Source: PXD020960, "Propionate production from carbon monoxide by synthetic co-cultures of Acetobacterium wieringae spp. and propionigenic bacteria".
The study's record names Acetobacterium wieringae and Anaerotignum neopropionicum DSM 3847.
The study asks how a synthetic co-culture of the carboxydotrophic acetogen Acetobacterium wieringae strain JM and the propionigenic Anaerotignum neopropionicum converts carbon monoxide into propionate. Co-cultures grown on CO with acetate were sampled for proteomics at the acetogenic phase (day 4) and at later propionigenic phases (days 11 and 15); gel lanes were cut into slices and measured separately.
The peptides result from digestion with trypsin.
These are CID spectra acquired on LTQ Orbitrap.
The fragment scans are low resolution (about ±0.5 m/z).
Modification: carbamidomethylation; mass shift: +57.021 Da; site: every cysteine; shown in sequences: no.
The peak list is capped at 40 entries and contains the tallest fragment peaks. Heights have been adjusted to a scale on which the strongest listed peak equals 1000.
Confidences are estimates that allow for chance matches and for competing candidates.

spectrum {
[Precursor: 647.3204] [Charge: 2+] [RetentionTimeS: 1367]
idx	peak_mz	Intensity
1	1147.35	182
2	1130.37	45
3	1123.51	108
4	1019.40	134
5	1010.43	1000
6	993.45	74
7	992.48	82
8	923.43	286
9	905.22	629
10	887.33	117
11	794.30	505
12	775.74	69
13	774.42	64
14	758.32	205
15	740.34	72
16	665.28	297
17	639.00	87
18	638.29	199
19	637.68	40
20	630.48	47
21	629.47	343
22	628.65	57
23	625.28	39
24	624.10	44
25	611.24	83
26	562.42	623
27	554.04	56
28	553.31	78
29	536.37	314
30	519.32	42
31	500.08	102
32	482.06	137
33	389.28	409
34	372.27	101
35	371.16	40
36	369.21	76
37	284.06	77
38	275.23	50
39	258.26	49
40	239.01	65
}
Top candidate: GIISEEEFNQK [99%]
Molecular formula: C56H88N14O21 | Mass error: +1.1 ppm | Intensity explained: 90% | Neutral mass: 1292.626 Da | Residues the ladder does not order: G1-I2
What each peak is: 258.26 y2-NH3, 275.23 y2, 284.06 b3, 372.27 y3-NH3, 389.28 y3, 482.06 b5-H2O, 500.08 b5, 519.32 y4-NH3, 536.37 y4, 553.31 y9-H2O++, 562.42 y9++, 611.24 b6-H2O, 629.47 b6, 630.48 b6 M+1, 638.29 prec-H2O++, 665.28 y5, 740.34 b7-H2O, 758.32 b7, 794.30 y6, 887.33 b8-H2O, 905.22 b8, 923.43 y7, 992.48 y8-H2O, 1010.43 y8, 1019.40 b9, 1123.51 y9, 1130.37 b10-NH3, 1147.35 b10